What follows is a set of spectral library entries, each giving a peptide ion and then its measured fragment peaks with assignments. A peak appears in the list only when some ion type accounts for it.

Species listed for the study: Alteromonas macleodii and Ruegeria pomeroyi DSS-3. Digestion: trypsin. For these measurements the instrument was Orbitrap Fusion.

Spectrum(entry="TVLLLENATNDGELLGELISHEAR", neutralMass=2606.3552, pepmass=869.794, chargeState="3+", masses=[173.1280,175.1184,199.1795,201.1230,215.1397,227.1747,243.1337,246.1557,296.1947,300.1529,314.2066,315.1300,357.1780,375.1992,399.2967,409.2790,427.2906,512.2597,599.2878,712.3779,818.4080,825.4545,826.9110,877.4410,954.4943,961.4758,969.9776,1011.5211,1025.4955,1034.4966,1035.0010,1091.0355,1124.6038,1147.5743,1237.6837,1423.7511,1538.7604,1652.8221], heights=[79,15,27,100,5,27,13,24,8,9,80,5,9,8,9,16,29,20,53,26,4,26,4,16,6,5,14,73,11,12,20,12,36,9,24,22,5,5], ann=["a2","y1","internal LL-CO","b2","internal LE-CO","internal LL","internal LE","y2","b3-H2O","internal GEL","b3","internal ENA","internal LEN","y3","a4","b4-H2O","b4","y4","y5","y6","y15-NH3++","y7","y15++","y16++","y8","y18-NH3++","y18++","y9","y19-H2O++","y19++","y19++ M+1","y20++","y10","y21++","y11","y13","y14","y15"])
Match probability: 0.99

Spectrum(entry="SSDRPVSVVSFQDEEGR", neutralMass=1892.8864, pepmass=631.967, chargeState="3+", masses=[158.0919,159.1122,175.1186,187.1072,207.1124,232.1400,235.1087,244.0929,358.1533,361.1826,405.7072,414.7131,446.1976,472.2139,490.2249,605.2516,642.3160,701.3594,711.3398,715.2982,716.2852,729.3505,733.3087,800.4247,828.4201,880.3793,899.4949,927.4866,949.4024,950.3876,967.4098,986.5214,996.5072,997.4863,1014.5203,1066.4778], heights=[7,9,21,11,47,36,18,10,14,23,7,17,11,9,39,77,17,9,32,13,31,42,61,50,100,42,21,33,8,8,94,9,26,24,20,14], ann=["y1-NH3","internal VS-CO","y1","internal VS","internal SF-CO","y2","internal SF","internal QD","y6-H2O++","y3","b8-H2O++","b8++","b4","y4-H2O","y4","y5","b6","a7","b7-H2O","y6-H2O","y6-NH3","b7","y6","a8","b8","y7","a9","b9","y8-H2O","y8-NH3","y8","a10","b10-H2O","b10-NH3","b10","y9"])
Match probability: 0.99